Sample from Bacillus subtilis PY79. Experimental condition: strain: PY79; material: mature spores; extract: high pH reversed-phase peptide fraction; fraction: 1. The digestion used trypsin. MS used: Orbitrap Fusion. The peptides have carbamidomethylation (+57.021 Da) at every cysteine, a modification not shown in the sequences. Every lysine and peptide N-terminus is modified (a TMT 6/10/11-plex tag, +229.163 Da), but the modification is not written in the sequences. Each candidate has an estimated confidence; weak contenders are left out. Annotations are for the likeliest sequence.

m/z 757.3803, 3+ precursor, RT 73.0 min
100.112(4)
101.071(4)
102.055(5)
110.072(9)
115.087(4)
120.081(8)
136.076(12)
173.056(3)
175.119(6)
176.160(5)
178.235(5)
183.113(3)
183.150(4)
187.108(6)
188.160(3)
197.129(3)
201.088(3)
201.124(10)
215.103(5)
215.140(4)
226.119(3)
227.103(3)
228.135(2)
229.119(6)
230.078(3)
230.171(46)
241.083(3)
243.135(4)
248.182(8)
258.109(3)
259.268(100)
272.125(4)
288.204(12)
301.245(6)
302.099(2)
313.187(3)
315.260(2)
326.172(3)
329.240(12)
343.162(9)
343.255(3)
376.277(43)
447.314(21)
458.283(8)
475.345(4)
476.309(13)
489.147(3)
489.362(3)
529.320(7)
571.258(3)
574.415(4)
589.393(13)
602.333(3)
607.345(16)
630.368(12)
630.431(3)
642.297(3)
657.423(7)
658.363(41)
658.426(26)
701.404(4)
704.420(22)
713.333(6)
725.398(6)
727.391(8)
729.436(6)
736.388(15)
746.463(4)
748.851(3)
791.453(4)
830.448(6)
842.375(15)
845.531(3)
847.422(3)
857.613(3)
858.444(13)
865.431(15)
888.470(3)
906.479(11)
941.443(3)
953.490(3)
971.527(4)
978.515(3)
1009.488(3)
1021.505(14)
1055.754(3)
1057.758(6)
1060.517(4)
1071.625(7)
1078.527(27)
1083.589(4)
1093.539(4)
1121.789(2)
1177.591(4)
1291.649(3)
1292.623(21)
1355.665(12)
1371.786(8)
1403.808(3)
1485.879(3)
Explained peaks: [(376.277, "y1+"), (447.314, "y2+"), (607.345, "y3+"), (736.388, "y4+"), (865.431, "y5+"), (978.515, "y6+"), (1093.539, "y7+"), (329.240, "b1+"), (476.309, "b2+"), (589.393, "b3+"), (704.420, "b4+"), (791.453, "b5+"), (906.479, "b6+"), (1021.505, "b7+"), (1078.527, "b8+"), (1177.591, "b9+"), (1292.623, "b10+"), (847.422, "y5-H2O+"), (888.470, "b6-H2O+"), (1060.517, "b8-H2O+"), (301.245, "a1+"), (272.125, "int(DGV)"), (102.055, "immonium E"), (120.081, "immonium F"), (230.171, "tag ion")]
Ranked matches: {"VFIDSDDGVDIEECAK": "99%"}
Formula: C92[13C]8H158N20[15N]2O35S
Calculated mass: 2269.1190 Da
Error: +0.0 ppm
Share of listed intensity explained: 39%
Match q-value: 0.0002
Protein: Ribosome maturation factor RimP (rimP, P32726)
Location: 40-55
Species: Bacillus subtilis
Precursor neutral mass: 2269.119 Da
Order not shown by the fragments: none